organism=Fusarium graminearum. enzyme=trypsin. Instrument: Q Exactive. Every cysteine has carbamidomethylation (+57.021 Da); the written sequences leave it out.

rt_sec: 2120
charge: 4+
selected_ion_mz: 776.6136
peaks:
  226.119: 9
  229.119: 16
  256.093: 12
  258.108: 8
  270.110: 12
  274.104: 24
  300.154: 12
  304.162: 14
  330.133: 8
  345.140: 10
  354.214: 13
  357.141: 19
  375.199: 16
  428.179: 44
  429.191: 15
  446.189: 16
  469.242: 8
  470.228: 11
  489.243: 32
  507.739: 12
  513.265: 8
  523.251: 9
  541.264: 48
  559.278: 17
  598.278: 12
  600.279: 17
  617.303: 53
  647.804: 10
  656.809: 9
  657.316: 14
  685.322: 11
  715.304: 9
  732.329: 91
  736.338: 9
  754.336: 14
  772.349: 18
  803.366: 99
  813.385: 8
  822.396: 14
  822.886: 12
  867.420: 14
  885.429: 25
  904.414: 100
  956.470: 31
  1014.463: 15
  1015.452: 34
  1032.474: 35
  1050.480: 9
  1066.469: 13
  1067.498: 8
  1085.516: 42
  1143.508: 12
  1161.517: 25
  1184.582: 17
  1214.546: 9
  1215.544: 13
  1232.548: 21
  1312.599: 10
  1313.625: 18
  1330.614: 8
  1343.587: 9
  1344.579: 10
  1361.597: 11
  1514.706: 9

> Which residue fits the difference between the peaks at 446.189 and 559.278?
The observed gap, 113.089, agrees with the residue mass of leucine or isoleucine (L/I), 113.084.

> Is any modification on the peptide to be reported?
Modifications to report: none.

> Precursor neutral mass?
Using (m/z − 1.00728) × 4, the mass is 3102.425 Da.

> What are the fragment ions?
| m/z | ion |
|---|---|
| 304.162 | y(2) |
| 375.199 | y(3) |
| 489.243 | y(4) |
| 617.303 | y(5) |
| 732.329 | y(6) |
| 803.366 | y(7) |
| 904.414 | y(8) |
| 1032.474 | y(9) |
| 1161.517 | y(10) |
| 1232.548 | y(11) |
| 1361.597 | y(12) |
| 274.104 | b(3) |
| 345.140 | b(4) |
| 446.189 | b(5) |
| 559.278 | b(6) |
| 1330.614 | b(13) |
| 822.396 | b(16)++ |
| 600.279 | y(5)-NH3 |
| 715.304 | y(6)-NH3 |
| 1014.463 | y(9)-H2O |
| 1015.452 | y(9)-NH3 |
| 507.739 | y(9)-H2O++ |
| 1143.508 | y(10)-H2O |
| 1214.546 | y(11)-H2O |
| 1343.587 | y(12)-H2O |
| 1344.579 | y(12)-NH3 |
| 256.093 | b(3)-H2O |
| 428.179 | b(5)-H2O |
| 541.264 | b(6)-H2O |
| 1312.599 | b(13)-H2O |
| 656.809 | b(13)-H2O++ |
| 813.385 | b(16)-H2O++ |
| 226.119 | internal-PQ |
| 229.119 | internal-EV |
| 258.108 | internal-EQ |
| 300.154 | internal-AEV |
| 330.133 | internal-EAE |
| 354.214 | internal-PQK |
| 469.242 | internal-PQKD |
| 685.322 | internal-PQKDES |
| 657.316 | b(13)-H2O++ M+1 |
| 1215.544 | y(11)-H2O M+1 |

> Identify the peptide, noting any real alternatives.
#1 ASDATIPQKDESSLAEVEAEQTADQNAER: 99%